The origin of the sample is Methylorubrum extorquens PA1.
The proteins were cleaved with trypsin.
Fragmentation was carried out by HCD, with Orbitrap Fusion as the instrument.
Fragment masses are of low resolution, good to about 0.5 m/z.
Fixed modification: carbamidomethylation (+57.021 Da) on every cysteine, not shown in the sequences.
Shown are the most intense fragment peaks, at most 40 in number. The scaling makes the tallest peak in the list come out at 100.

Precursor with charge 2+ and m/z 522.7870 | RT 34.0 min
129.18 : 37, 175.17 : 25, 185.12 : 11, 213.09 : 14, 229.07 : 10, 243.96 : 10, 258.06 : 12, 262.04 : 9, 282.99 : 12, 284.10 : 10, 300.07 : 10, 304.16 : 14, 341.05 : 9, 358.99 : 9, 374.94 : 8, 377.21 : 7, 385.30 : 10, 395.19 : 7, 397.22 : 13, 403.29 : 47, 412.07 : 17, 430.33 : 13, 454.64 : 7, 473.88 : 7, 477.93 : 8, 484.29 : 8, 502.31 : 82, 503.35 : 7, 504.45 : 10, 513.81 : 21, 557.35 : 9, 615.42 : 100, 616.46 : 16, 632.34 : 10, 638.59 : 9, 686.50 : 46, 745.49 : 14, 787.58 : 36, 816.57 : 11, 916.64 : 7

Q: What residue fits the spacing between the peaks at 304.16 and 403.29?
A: The separation is 99.13, consistent with valine (V) at residue mass 99.07.

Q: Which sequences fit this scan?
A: GAETAIVVER, 0.99

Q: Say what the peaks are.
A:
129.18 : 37 b_2, 175.17 : 25 y_1, 185.12 : 11 ?, 213.09 : 14 ?, 229.07 : 10 ?, 243.96 : 10 ?, 258.06 : 12 b_3, 262.04 : 9 ?, 282.99 : 12 ?, 284.10 : 10 ?, 300.07 : 10 ?, 304.16 : 14 y_2, 341.05 : 9 ?, 358.99 : 9 ?, 374.94 : 8 ?, 377.21 : 7 ?, 385.30 : 10 y_3-18 or y_7-18^2, 395.19 : 7 ?, 397.22 : 13 ?, 403.29 : 47 y_3, 412.07 : 17 ?, 430.33 : 13 b_5, 454.64 : 7 ?, 473.88 : 7 ?, 477.93 : 8 ?, 484.29 : 8 y_4-18, 502.31 : 82 y_4, 503.35 : 7 y_4 M+1, 504.45 : 10 ?, 513.81 : 21 p-18^2, 557.35 : 9 ?, 615.42 : 100 y_5, 616.46 : 16 y_5 M+1, 632.34 : 10 ?, 638.59 : 9 ?, 686.50 : 46 y_6, 745.49 : 14 ?, 787.58 : 36 y_7, 816.57 : 11 ?, 916.64 : 7 y_8

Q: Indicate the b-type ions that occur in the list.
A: b2, b3 and b5.